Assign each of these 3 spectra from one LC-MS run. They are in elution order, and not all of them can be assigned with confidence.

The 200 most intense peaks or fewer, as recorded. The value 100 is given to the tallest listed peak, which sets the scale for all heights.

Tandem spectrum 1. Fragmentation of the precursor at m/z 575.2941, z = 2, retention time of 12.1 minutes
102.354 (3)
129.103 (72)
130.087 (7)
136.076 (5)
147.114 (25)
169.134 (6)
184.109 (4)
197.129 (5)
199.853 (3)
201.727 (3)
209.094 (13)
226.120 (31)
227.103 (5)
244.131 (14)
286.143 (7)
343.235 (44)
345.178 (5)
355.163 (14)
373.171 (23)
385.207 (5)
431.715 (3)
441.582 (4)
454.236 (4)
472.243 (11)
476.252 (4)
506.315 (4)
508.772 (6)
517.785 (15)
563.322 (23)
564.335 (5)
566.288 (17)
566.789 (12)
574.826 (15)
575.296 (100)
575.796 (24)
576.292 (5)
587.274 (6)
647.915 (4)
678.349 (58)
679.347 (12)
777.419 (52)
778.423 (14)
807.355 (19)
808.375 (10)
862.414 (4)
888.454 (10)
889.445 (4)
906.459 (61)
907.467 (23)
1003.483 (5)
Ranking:
1. DKEVN[Deamidated]GYPVK	0.99
Modifications: deamidation on N5
Elemental formula: C51H80N12O18
Precursor error: +2.0 ppm
Share of listed intensity explained: 88%
Backbone bonds with an ion: 7 of 9
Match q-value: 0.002
Order taken from the database: G6-Y7, P8-V9
Fragment annotation:
- 147.114: y(1)+
- 343.235: y(3)+
- 563.322: y(5)+
- 678.349: y(6)+
- 777.419: y(7)+
- 906.459: y(8)+
- 517.785: y(9)++
- 244.131: b(2)+
- 373.171: b(3)+
- 472.243: b(4)+
- 587.274: b(5)+
- 807.355: b(7)+
- 1003.483: b(9)+
- 129.103: y(1)-H2O+
- 130.087: y(1)-NH3+
- 888.454: y(8)-H2O+
- 889.445: y(8)-NH3+
- 508.772: y(9)-H2O++
- 226.120: b(2)-H2O+
- 227.103: b(2)-NH3+
- 355.163: b(3)-H2O+
- 454.236: b(4)-H2O+
- 345.178: a(3)+
- 566.288: prec-H2O++
- 575.296: prec++
- 169.134: int PV-CO
- 197.129: int PV
- 136.076: Y immonium
- 566.789: prec-H2O++ 13C
- 575.796: prec++ 13C
- 679.347: y(6)+ 13C
- 778.423: y(7)+ 13C
- 907.467: y(8)+ 13C

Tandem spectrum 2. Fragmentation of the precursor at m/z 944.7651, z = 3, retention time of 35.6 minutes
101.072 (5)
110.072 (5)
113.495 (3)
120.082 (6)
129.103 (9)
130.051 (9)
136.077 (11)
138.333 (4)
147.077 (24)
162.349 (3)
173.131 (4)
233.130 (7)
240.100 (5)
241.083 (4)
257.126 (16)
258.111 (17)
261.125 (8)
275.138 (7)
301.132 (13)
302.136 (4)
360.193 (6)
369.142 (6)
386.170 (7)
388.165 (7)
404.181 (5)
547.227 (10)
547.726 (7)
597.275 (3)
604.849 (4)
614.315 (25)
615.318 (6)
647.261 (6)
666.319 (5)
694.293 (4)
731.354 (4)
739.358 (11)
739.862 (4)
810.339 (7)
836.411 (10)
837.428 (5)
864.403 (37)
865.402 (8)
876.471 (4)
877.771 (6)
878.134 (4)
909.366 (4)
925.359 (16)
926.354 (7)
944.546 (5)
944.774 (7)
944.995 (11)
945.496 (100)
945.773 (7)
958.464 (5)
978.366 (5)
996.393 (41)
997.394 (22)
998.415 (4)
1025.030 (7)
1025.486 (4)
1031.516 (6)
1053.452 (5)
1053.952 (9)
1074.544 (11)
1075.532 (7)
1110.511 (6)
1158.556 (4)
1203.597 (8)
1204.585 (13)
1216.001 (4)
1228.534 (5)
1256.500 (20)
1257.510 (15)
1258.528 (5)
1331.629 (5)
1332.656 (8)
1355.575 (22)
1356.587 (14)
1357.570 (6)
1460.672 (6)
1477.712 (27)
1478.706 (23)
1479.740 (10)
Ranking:
1. YHSMAGYDAPYVPGWDTHGLPIEQQ	0.99
Modifications: none
Elemental formula: C129H178N32O39S
Precursor error: +3.0 ppm
Share of listed intensity explained: 54%
Backbone bonds with an ion: 14 of 24
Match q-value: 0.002
Order taken from the database: Y1-H2, M4-G6, P13-G19, P21-I22
Fragment annotation:
- 147.077: y(1)+
- 275.138: y(2)+
- 404.181: y(3)+
- 614.315: y(5)+
- 1477.712: y(13)+
- 739.358: y(13)++
- 301.132: b(2)+
- 388.165: b(3)+
- 647.261: b(6)+
- 810.339: b(7)+
- 925.359: b(8)+
- 996.393: b(9)+
- 547.227: b(10)++
- 1256.500: b(11)+
- 1355.575: b(12)+
- 1053.452: b(19)++
- 130.051: y(1)-NH3+
- 257.126: y(2)-H2O+
- 258.111: y(2)-NH3+
- 386.170: y(3)-H2O+
- 1460.672: y(13)-NH3+
- 978.366: b(9)-H2O+
- 944.774: prec+++
- 233.130: int PY-CO
- 261.125: int PY
- 360.193: int PYV
- 101.072: Q immonium
- 110.072: H immonium
- 136.077: Y immonium
- 302.136: b(2)+ 13C
- 547.726: b(10)++ 13C
- 615.318: y(5)+ 13C
- 739.862: y(13)++ 13C
- 997.394: b(9)+ 13C
- 1053.952: b(19)++ 13C
- 1257.510: b(11)+ 13C
- 1356.587: b(12)+ 13C
- 1478.706: y(13)+ 13C

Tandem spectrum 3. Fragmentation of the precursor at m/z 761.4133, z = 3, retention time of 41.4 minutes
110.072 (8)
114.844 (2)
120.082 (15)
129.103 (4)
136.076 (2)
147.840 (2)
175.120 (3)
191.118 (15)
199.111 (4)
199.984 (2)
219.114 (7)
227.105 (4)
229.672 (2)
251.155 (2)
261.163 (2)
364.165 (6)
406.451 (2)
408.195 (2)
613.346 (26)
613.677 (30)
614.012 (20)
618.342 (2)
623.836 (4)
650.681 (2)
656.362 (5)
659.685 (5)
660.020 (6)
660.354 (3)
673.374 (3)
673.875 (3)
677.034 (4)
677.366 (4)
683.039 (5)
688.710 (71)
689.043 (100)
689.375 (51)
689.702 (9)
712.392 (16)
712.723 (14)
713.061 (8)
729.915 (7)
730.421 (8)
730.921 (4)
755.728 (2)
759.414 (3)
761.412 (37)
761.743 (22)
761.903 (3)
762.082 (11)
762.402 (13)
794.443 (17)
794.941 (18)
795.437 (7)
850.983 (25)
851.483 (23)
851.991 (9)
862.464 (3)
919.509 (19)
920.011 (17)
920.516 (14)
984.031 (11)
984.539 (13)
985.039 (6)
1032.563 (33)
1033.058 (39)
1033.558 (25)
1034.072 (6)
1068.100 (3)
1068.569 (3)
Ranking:
1. FAPEHLELVVRD[Methyl]PFSWLGR	0.65
2. FAPEHLELVVR[Methyl]DPFSWLGR	0.20
Fragment annotation, assuming the first:
- 175.120: y(1)+
- 618.342: y(5)+
- 862.464: y(7)+
- 623.836: y(10)++
- 673.374: y(11)++
- 729.915: y(12)++
- 794.443: y(13)++
- 850.983: y(14)++
- 919.509: y(15)++
- 984.031: y(16)++
- 656.362: y(16)+++
- 1032.563: y(17)++
- 688.710: y(17)+++
- 1068.100: y(18)++
- 712.392: y(18)+++
- 219.114: b(2)+
- 759.414: b(13)++
- 191.118: a(2)+
- 755.728: prec-NH3+++
- 761.412: prec+++
- 364.165: int PEH
- 110.072: H immonium
- 120.082: F immonium
- 673.875: y(11)++ 13C
- 689.043: y(17)+++ 13C
- 689.375: y(17)+++ 13C2
- 712.723: y(18)+++ 13C
- 713.061: y(18)+++ 13C2
- 730.421: y(12)++ 13C
- 730.921: y(12)++ 13C2
- 761.743: prec+++ 13C
- 762.082: prec+++ 13C2
- 794.941: y(13)++ 13C
- 795.437: y(13)++ 13C2
- 851.483: y(14)++ 13C
- 851.991: y(14)++ 13C2
- 920.011: y(15)++ 13C
- 920.516: y(15)++ 13C2
- 984.539: y(16)++ 13C
- 985.039: y(16)++ 13C2
- 1033.058: y(17)++ 13C
- 1033.558: y(17)++ 13C2

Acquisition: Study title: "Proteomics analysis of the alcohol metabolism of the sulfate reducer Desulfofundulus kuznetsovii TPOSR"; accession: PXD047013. The sample material stems from Desulfofundulus sp. TPOSR. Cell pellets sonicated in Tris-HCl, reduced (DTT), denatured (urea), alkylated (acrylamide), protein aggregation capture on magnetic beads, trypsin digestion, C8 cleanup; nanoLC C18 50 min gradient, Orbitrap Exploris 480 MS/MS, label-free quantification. Sample conditions: strain: TPOSR (DSM 110707); genome: GCF_011393055.1; material: cells; treatment: lactate (20 mM) as electron donor; time: mid-exponential phase. Digest: trypsin. Setup: Orbitrap Exploris 480, HCD.